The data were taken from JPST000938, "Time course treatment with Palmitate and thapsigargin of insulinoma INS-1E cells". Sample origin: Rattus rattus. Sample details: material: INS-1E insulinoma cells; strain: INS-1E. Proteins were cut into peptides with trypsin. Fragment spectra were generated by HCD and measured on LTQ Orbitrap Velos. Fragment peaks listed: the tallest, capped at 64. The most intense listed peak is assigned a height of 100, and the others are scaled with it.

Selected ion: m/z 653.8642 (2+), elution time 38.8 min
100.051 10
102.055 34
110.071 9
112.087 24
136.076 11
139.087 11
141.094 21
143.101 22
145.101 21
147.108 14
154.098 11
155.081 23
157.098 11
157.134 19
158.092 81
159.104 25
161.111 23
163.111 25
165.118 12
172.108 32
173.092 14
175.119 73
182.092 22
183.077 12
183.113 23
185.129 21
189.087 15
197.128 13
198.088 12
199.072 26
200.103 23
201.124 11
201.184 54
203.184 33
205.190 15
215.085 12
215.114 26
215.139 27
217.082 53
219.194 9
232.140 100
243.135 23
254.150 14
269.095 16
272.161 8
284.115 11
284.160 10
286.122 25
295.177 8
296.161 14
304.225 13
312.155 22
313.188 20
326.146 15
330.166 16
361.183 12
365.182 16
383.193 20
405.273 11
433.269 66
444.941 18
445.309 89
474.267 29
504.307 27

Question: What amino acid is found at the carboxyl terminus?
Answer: Arginine, written R.

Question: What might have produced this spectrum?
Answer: {"(itraq8)-QALSEIEGR": "firm"}

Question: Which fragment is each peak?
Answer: 102.055 imm(E) | 112.087 imm(R-NH3) | 158.092 y1-NH3 | 175.119 y1 | 215.114 y2-NH3 | 232.140 y2 | 254.150 ALS-H2O internal | 272.161 ALS internal | 312.155 LSE-H2O internal | 330.166 LSE internal | 361.183 y3 | 405.273 a1 | 433.269 b1 | 474.267 y4 | 504.307 b2

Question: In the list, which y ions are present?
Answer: y1, y2, y3 and y4.

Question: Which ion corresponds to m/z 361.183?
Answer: It is y3 at m/z 361.183: the last 3 residues (EGR), charge 1+.

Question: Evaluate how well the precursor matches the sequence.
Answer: Referenced to the computed m/z of 653.8670, the error is -4.3 ppm.